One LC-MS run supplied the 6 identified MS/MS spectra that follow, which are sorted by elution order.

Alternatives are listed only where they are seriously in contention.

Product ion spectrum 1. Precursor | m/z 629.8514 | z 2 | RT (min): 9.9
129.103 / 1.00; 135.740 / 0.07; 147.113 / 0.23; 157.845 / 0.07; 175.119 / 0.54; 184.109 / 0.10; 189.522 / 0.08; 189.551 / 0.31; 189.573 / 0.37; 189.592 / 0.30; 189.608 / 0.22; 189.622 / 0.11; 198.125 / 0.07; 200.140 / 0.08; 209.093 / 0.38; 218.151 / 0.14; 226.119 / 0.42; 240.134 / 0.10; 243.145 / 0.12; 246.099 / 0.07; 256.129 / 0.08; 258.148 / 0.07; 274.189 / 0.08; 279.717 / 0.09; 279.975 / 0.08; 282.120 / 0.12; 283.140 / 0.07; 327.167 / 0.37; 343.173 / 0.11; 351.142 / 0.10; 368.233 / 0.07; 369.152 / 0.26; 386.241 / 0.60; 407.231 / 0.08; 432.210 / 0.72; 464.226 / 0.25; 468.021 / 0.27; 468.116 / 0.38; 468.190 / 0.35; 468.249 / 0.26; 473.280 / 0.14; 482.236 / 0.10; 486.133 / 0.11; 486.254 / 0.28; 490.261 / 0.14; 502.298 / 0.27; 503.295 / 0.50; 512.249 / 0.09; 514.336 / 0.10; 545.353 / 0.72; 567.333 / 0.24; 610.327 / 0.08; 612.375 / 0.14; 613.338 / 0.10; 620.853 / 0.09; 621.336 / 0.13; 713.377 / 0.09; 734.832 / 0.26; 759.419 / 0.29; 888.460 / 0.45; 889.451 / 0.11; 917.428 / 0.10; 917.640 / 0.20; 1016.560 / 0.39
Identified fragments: [(147.113, "y1 +K"), (218.151, "y2 +A"), (386.241, "y4 +PA"), (514.336, "y5 +K"), (759.419, "y7 +NM"), (888.460, "y8 +E"), (1016.560, "y9 +K"), (243.145, "b2 +NK"), (129.103, "y1-H2O"), (200.140, "y2-H2O"), (368.233, "y4-H2O"), (226.119, "b2-NH3"), (621.336, "p-NH3²⁺"), (240.134, "int(PAA)")]
Candidates: {"NKKENMKPAAK": "confident"}
PTMs: none
Molecular formula: C53H95N17O16S
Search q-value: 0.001
Measured neutral mass: 1257.688 Da

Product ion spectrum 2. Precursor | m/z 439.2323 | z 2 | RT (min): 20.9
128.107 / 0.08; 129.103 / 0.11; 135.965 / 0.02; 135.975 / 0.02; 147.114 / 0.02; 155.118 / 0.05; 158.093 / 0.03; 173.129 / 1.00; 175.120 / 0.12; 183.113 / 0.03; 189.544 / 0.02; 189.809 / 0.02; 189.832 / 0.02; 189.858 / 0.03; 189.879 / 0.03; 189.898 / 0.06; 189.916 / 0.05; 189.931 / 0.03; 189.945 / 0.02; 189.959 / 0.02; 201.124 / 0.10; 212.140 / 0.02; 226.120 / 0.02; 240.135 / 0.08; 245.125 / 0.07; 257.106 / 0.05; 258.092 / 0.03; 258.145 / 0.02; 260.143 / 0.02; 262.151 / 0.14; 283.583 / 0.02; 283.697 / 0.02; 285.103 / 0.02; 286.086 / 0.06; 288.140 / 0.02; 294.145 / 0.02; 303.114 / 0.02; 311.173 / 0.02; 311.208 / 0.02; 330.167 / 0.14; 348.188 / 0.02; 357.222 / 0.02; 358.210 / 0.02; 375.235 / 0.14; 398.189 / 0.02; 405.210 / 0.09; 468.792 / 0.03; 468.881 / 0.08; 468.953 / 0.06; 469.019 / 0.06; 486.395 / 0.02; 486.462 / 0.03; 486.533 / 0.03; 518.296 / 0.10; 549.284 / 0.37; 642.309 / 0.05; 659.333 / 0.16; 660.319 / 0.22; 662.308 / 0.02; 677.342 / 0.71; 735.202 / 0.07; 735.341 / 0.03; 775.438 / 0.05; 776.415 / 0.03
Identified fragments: [(175.120, "y1 +R"), (262.151, "y2 +S"), (375.235, "y3 +L"), (549.284, "y4 +C[+71.0371]"), (677.342, "y5 +Q"), (776.415, "y6 +V"), (201.124, "b2 +TV"), (158.093, "y1-NH3"), (245.125, "y2-NH3"), (357.222, "y3-H2O"), (358.210, "y3-NH3"), (659.333, "y5-H2O"), (660.319, "y5-NH3"), (330.167, "y5-H2O²⁺"), (183.113, "b2-H2O"), (311.173, "b3-H2O"), (173.129, "a2"), (260.143, "int(C[+71.0371]L-CO)"), (288.140, "int(C[+71.0371]L)"), (303.114, "int(QC[+71.0371])")]
Candidates: {"TVQC[+71.0371]LSR": "fairly confident"}
Measured neutral mass: 876.450 Da

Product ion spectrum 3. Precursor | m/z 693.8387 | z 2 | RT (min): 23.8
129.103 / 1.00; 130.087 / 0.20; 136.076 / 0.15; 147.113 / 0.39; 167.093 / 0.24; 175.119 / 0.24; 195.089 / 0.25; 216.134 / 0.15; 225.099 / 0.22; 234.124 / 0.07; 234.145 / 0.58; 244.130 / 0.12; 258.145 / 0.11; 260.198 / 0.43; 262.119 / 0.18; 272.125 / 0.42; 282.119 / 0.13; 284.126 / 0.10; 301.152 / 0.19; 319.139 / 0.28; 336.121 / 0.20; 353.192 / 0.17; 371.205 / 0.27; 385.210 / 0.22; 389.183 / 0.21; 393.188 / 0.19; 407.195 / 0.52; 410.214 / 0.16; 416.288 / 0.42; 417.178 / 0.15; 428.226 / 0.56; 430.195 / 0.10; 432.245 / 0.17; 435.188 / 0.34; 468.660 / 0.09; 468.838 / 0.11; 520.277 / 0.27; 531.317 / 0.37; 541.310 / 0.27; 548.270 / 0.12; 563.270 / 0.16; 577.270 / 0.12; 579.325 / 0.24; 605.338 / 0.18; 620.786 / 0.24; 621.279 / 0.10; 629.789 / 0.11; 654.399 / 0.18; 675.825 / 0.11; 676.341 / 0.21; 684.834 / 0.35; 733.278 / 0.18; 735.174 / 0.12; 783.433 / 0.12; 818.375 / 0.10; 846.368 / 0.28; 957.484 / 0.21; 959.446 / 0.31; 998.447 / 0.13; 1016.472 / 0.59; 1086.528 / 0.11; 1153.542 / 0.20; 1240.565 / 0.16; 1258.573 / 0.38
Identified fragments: [(147.113, "y1 +K"), (234.145, "y2 +S"), (371.205, "y3 +H"), (428.226, "y4 +G"), (541.310, "y5 +L"), (654.399, "y6 +L"), (783.433, "y7 +E"), (957.484, "y8 +C[+71.0371]"), (1086.528, "y9 +E"), (1258.573, "y11 +GD"), (629.789, "y11²⁺"), (301.152, "b3 +KGD"), (430.195, "b4 +E"), (733.278, "b6 +C[+71.0371]E"), (846.368, "b7 +L"), (959.446, "b8 +L"), (1016.472, "b9 +G"), (1153.542, "b10 +H"), (577.270, "b10²⁺"), (1240.565, "b11 +S"), (620.786, "b11²⁺"), (129.103, "y1-H2O"), (130.087, "y1-NH3"), (216.134, "y2-H2O"), (353.192, "y3-H2O"), (410.214, "y4-H2O"), (621.279, "y11-NH3²⁺"), (284.126, "b3-NH3"), (818.375, "a7"), (684.834, "p-H2O²⁺"), (167.093, "int(GH-CO)"), (195.089, "int(GH)"), (225.099, "int(HS)"), (282.119, "int(GHS)"), (417.178, "int(C[+71.0371]EL)")]
Candidates: {"KGDEC[+71.0371]ELLGHSK": "fairly confident"}
Measured neutral mass: 1385.663 Da

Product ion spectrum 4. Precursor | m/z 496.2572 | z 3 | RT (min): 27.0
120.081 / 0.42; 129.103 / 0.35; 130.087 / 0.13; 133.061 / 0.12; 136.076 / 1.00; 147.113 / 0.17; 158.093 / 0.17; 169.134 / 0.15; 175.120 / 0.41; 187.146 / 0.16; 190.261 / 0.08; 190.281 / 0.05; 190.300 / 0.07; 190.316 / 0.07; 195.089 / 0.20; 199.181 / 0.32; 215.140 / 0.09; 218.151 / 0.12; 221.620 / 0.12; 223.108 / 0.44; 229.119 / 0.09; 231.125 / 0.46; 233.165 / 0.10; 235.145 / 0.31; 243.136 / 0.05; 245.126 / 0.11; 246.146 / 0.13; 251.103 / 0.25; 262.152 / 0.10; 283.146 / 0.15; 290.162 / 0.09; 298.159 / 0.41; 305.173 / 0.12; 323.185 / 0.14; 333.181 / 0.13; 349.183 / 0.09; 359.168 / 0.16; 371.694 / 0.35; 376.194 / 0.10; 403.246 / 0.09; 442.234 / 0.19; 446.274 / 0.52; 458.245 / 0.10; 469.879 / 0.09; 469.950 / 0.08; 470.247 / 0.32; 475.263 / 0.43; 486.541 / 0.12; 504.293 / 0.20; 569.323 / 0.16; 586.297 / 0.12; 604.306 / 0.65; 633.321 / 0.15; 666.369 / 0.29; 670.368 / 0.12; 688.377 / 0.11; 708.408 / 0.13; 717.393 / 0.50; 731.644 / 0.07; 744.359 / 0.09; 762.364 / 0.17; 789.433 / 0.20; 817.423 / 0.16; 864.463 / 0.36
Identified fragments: [(175.120, "y1 +R"), (262.152, "y2 +S"), (376.194, "y3 +N"), (475.263, "y4 +V"), (604.306, "y5 +E"), (717.393, "y6 +I"), (864.463, "y7 +F"), (195.089, "b2 +HG"), (323.185, "b3 +K"), (442.234, "b7²⁺"), (158.093, "y1-NH3"), (245.126, "y2-NH3"), (359.168, "y3-NH3"), (586.297, "y5-H2O"), (305.173, "b3-H2O"), (221.620, "b4-H2O²⁺"), (120.081, "Imm-F"), (136.076, "Imm-Y")]
Candidates: {"HGKHYFIEVNSR": "confident"}
PTMs: none
Molecular formula: C67H99N21O18
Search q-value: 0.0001
Measured neutral mass: 1485.750 Da

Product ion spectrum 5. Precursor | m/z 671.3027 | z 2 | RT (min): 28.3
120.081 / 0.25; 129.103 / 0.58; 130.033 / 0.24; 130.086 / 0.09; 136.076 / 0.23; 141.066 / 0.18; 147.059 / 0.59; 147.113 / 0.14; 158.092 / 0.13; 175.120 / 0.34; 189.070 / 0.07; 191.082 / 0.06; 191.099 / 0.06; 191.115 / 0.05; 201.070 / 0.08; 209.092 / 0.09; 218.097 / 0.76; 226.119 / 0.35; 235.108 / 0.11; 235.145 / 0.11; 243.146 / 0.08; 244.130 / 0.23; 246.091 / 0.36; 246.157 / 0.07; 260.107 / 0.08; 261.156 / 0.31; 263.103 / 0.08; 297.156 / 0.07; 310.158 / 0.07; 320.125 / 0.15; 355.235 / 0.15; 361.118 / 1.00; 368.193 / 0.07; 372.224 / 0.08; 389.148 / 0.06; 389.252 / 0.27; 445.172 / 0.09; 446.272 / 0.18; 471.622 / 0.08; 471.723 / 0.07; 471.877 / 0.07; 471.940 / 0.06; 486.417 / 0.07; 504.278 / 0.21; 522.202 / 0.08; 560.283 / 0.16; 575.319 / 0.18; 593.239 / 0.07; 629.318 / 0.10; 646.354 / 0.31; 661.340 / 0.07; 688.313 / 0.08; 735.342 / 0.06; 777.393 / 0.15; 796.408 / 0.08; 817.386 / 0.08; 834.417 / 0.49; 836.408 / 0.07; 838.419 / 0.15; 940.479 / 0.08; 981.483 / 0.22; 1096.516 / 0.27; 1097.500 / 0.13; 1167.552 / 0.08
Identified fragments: [(147.113, "y1 +K"), (261.156, "y2 +N"), (389.252, "y3 +K"), (504.278, "y4 +D"), (575.319, "y5 +A"), (646.354, "y6 +A"), (777.393, "y7 +M"), (834.417, "y8 +G"), (981.483, "y9 +F"), (1096.516, "y10 +D"), (1167.552, "y11 +A"), (246.091, "b2 +C[+71.0371]A"), (361.118, "b3 +D"), (129.103, "y1-H2O"), (130.086, "y1-NH3"), (243.146, "y2-H2O"), (244.130, "y2-NH3"), (372.224, "y3-NH3"), (817.386, "y8-NH3"), (147.059, "a1"), (218.097, "a2"), (189.070, "int(GM)"), (235.108, "int(DF-CO)"), (260.107, "int(GMA)"), (263.103, "int(DF)"), (320.125, "int(DFG)"), (389.148, "int(MAAD)"), (120.081, "Imm-F")]
Candidates: {"C[+71.0371]ADFGMAADKNK": "fairly confident"}
Measured neutral mass: 1340.591 Da

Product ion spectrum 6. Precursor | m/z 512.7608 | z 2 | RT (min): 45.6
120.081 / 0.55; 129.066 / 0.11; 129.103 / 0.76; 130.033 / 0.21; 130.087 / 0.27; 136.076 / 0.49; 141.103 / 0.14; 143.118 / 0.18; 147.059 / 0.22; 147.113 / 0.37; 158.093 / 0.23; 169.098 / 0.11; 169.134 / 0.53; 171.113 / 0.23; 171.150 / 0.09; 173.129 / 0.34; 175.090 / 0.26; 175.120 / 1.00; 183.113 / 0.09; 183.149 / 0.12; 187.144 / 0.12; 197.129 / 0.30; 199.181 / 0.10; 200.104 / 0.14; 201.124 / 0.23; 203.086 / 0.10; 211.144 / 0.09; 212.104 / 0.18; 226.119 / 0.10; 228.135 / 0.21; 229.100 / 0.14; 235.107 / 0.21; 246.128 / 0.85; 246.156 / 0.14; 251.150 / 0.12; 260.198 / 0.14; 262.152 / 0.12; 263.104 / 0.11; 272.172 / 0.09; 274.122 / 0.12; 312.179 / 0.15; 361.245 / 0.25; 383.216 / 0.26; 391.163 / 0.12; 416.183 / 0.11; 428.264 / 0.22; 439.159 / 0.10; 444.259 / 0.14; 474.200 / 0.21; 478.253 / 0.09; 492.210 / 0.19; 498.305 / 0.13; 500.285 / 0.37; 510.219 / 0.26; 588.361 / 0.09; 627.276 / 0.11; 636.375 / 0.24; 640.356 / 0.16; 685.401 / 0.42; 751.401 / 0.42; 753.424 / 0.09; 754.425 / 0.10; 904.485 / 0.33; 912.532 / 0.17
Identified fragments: [(147.113, "y1 +K"), (260.198, "y2 +L"), (361.245, "y3 +T"), (636.375, "y5 +FQ"), (751.401, "y6 +D"), (274.122, "b2 +C[+71.0371]V"), (129.103, "y1-H2O"), (130.087, "y1-NH3"), (147.059, "a1"), (246.128, "a2"), (391.163, "int(DFQ)"), (492.210, "int(DFQT)"), (120.081, "Imm-F")]
Candidates: {"C[+71.0371]VDFQTLK": "fairly confident"}
Measured neutral mass: 1023.507 Da

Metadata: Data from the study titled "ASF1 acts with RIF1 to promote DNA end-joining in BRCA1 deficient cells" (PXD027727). Material from Homo sapiens was analysed. Digested with trypsin. Measured on Q Exactive HF (HCD).